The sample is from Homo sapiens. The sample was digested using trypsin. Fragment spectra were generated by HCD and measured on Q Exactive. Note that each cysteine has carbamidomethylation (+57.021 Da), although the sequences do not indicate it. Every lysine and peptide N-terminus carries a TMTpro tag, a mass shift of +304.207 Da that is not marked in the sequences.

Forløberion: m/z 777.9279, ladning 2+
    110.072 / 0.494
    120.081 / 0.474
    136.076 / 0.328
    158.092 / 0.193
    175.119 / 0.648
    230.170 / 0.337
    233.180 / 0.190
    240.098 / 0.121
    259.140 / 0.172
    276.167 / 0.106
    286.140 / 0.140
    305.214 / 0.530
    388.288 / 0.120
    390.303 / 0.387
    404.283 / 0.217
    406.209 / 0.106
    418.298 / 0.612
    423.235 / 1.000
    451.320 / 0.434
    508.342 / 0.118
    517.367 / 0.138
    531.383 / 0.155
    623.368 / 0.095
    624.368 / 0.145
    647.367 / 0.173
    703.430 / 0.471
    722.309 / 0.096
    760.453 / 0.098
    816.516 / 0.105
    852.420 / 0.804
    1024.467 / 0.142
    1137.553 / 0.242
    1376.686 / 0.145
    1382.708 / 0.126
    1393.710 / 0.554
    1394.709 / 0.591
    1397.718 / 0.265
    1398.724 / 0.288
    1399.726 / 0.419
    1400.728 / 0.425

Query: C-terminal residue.
R, that is, arginine.

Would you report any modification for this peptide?
No reportable modification.

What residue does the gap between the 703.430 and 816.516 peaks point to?
The gap equals 113.086 and corresponds to leucine or isoleucine (L/I), which has a residue mass of 113.084.

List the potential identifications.
ILGDINSDFTR (almost certain)

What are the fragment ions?
- 120.081: imm(F)
- 158.092: y1-17
- 175.119: y1
- 259.140: y2-17
- 276.167: y2
- 286.140: internal-LGD
- 305.214: whole tag
- 390.303: a1
- 406.209: y3-17
- 418.298: b1
- 423.235: y3
- 531.383: b2
- 703.430: b4
- 722.309: y6-17
- 816.516: b5
- 852.420: y7
- 1024.467: y9
- 1137.553: y10

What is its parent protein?
Vacuolar fusion protein CCZ1 homolog (CCZ1, P86791), residues 412 to 422.

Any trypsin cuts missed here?
No.

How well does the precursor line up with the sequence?
The deviation from the calculated m/z of 777.9260 is +2.5 ppm.

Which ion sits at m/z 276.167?
The peak at m/z 276.167 is the ion y2, which here means the last 2 residues (TR), charge 1+.